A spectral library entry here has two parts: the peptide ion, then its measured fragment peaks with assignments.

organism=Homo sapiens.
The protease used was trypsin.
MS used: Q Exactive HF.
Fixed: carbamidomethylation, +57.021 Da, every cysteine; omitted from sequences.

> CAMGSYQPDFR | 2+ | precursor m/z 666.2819
110.07 ... 41
120.08 ... 33 [imm F]
127.09 ... 8
129.10 ... 18
130.09 ... 6
133.04 ... 8 [a1]
133.06 ... 7
136.08 ... 40 [imm Y]
147.11 ... 11
155.08 ... 75
159.09 ... 6
166.06 ... 7
171.08 ... 20
172.11 ... 14
173.13 ... 20
175.12 ... 23 [y1]
177.10 ... 24
201.12 ... 10
204.08 ... 12 [a2]
231.11 ... 9
232.08 ... 10 [b2]
240.17 ... 12
249.12 ... 5
251.15 ... 11
268.17 ... 32
284.16 ... 7
292.13 ... 5
317.18 ... 23
322.19 ... 16 [y2]
330.18 ... 7
359.17 ... 6
417.21 ... 9
429.20 ... 7
429.71 ... 15
444.26 ... 11
532.33 ... 25
534.27 ... 5 [y4]
541.22 ... 27
563.29 ... 15
647.36 ... 7
648.33 ... 8
649.32 ... 6
687.33 ... 9
688.34 ... 9
715.45 ... 6
744.35 ... 8
745.35 ... 9
775.44 ... 9
809.38 ... 6
816.50 ... 10
840.40 ... 7
841.41 ... 16
842.41 ... 20
857.40 ... 60
858.40 ... 100
912.44 ... 5
967.45 ... 6
969.44 ... 12 [y8]
1027.51 ... 6
1028.52 ... 14
1080.53 ... 5
1100.48 ... 9 [y9]
1125.56 ... 12
1131.62 ... 6
Confidence in the match: 0.99

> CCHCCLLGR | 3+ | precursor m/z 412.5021
110.07 ... 65 [imm H]
112.09 ... 6 [imm R-NH3]
115.09 ... 24
116.02 ... 28
116.07 ... 6
120.08 ... 23
129.10 ... 11
133.04 ... 63 [a1]
136.08 ... 15
140.14 ... 7
156.08 ... 6
158.09 ... 19 [y1-NH3]
159.11 ... 96
169.13 ... 5
173.13 ... 28
175.12 ... 57 [y1]
178.06 ... 12
187.11 ... 47
198.12 ... 11
199.18 ... 6
201.12 ... 12
215.11 ... 21 [y2-NH3]
226.12 ... 17
228.04 ... 8
232.14 ... 54 [y2]
281.07 ... 6
295.59 ... 7
298.10 ... 17 [internal CH]
309.58 ... 7 [b4++]
316.84 ... 12
318.10 ... 12
321.07 ... 7 [b2]
328.20 ... 9 [y3-NH3]
343.09 ... 8
345.22 ... 100 [y3]
349.11 ... 6
362.20 ... 9
367.12 ... 12
375.23 ... 11
375.60 ... 12
417.22 ... 10
417.72 ... 24
426.23 ... 8
441.10 ... 7
452.22 ... 6
457.23 ... 17
458.13 ... 23 [b3]
458.22 ... 7 [y7++]
458.31 ... 39 [y4]
469.74 ... 10
474.76 ... 36
527.33 ... 6
579.33 ... 10
609.35 ... 7
618.16 ... 15 [b4]
618.34 ... 14 [y5]
666.36 ... 6
713.37 ... 18
723.39 ... 54
778.19 ... 7 [b5]
778.37 ... 18 [y6]
834.43 ... 6
841.42 ... 10
851.45 ... 32
Confidence in the match: 0.99